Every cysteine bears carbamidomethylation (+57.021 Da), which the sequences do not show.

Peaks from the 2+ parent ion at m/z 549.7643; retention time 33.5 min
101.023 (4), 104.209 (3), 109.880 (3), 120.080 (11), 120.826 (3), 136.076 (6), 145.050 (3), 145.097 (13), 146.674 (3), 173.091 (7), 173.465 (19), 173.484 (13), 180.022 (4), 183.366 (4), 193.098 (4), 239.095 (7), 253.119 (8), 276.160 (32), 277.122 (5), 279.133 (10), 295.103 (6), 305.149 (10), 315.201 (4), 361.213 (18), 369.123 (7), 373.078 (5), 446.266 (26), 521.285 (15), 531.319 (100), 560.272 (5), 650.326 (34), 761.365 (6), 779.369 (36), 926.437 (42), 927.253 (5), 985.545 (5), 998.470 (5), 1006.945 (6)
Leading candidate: TAFEEFQAR, near certain
Modifications: none; Chemical formula: C49H71N13O16; Theoretical neutral mass: 1097.5142 Da; Matched intensity: 33%; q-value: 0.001; Source protein: SGT2 family TPR repeat protein (sgt2, B6JY37); Location: 60-68; Organism: Schizosaccharomyces japonicus; Residues whose order the peaks leave open: T1-A2, F6-R9
Fragment assignments:
101.023 4 unassigned
104.209 3 unassigned
109.880 3 unassigned
120.080 11 imm. F
120.826 3 unassigned
136.076 6 unassigned
145.050 3 unassigned
145.097 13 a2
146.674 3 unassigned
173.091 7 b2
173.465 19 unassigned
173.484 13 unassigned
180.022 4 unassigned
183.366 4 unassigned
193.098 4 unassigned
239.095 7 unassigned
253.119 8 unassigned
276.160 32 unassigned
277.122 5 unassigned
279.133 10 unassigned
295.103 6 unassigned
305.149 10 unassigned
315.201 4 unassigned
361.213 18 unassigned
369.123 7 unassigned
373.078 5 unassigned
446.266 26 unassigned
521.285 15 y4
531.319 100 unassigned
560.272 5 unassigned
650.326 34 y5
761.365 6 y6-H2O
779.369 36 y6
926.437 42 y7
927.253 5 unassigned
985.545 5 unassigned
998.470 5 unassigned
1006.945 6 unassigned

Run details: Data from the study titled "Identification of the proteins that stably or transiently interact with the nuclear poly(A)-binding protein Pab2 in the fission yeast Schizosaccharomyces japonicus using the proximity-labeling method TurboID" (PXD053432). This sample is of Schizosaccharomyces japonicus origin. Cells lysed in RIPA buffer; biotinylated proteins captured on streptavidin beads, trypsin-digested, desalted on SOLAµ plates; label-free nanoLC-MS/MS (Easy-nLC 1200, 60-min C18 gradient) on Orbitrap Fusion; MaxQuant search. Sample conditions: material: vegetative cells; genotype: parental strain (untagged); treatment: no bait (parental control); extract: streptavidin enrichment of biotinylated proteins. Peptides were generated by digestion with trypsin. Measured on Orbitrap Fusion (HCD).